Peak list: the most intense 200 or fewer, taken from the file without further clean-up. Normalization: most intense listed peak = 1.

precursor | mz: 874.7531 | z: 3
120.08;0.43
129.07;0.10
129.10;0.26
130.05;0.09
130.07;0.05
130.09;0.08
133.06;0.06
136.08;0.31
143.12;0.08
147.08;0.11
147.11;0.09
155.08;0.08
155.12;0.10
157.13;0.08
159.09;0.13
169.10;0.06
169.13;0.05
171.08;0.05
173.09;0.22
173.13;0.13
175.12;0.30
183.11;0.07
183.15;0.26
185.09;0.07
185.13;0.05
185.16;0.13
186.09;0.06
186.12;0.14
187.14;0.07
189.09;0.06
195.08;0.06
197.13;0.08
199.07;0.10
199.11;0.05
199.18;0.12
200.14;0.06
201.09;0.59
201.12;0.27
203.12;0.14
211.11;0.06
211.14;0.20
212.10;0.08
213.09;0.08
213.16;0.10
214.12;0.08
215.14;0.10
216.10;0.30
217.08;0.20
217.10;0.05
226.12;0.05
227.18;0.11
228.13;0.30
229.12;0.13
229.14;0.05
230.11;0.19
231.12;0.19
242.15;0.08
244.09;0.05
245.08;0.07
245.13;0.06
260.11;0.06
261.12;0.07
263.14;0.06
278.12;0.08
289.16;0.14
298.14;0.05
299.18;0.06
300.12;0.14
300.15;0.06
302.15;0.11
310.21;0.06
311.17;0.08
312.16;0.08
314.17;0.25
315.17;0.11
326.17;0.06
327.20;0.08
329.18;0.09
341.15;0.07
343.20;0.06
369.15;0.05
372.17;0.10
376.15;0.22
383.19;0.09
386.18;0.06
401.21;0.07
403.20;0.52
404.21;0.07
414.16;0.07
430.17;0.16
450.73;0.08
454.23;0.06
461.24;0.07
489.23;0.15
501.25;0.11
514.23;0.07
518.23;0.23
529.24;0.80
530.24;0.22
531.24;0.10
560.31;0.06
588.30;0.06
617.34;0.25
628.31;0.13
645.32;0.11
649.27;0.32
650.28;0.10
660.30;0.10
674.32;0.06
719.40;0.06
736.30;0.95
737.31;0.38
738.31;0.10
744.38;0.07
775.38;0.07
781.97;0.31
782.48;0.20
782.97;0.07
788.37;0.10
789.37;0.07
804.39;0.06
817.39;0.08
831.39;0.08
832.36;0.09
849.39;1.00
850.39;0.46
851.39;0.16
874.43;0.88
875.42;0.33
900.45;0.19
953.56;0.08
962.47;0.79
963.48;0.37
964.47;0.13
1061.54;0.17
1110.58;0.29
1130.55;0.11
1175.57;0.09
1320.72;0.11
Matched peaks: 175.12 is y1 | 289.16 is y2 | 403.20 is y3 | 518.23 is y4 | 649.27 is y5 | 736.30 is y6 | 849.39 is y7 | 962.47 is y8 | 1061.54 is y9 | 588.30 is y10^2 | 201.09 is b2 | 314.17 is b3 | 660.30 is b6 | 1130.55 is b10 | 386.18 is y3-NH3 | 832.36 is y7-NH3 | 383.19 is b4-H2O | 173.09 is a2 | 311.17 is int. LSQ-H2O | 315.17 is int. TNV | 327.20 is int. NVI | 329.18 is int. LSQ | 343.20 is int. TQI | 404.21 is y3 M+1 | 650.28 is y5 M+1 | 737.31 is y6 M+1 | 738.31 is y6 M+2 | 850.39 is y7 M+1 | 851.39 is y7 M+2 | 963.48 is y8 M+1
ID: AELSQMQTQISETNVILSMDNNR - 99%
Mods: none
Chemical formula: C106H180N32O41S2
Intensity explained: 37%
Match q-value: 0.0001
Source protein: Keratin, type II cytoskeletal 1 (KRT1, P04264)
Peptide ends: one end was not made by the enzyme
Order taken from the database: A1-E2, S4-M6, Q7-I10, S11-T13

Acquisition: Material from Mus musculus was analysed. Kidney mitochondrial membranes (20 µg) digested with trypsin in 0.5% deoxycholate for 48 h; deoxycholate removed by ethyl acetate extraction; nano C18 reverse-phase LC, 84 min gradient; Q Exactive Plus, HCD top-10 DDA, label-free. Sample conditions: material: kidney mitochondrial membranes; genotype: Ndufs4 knockout (-/-); health: Leigh syndrome model; time: age 4-5 weeks. Proteins were subjected to digestion with trypsin. Peptides were fragmented with HCD.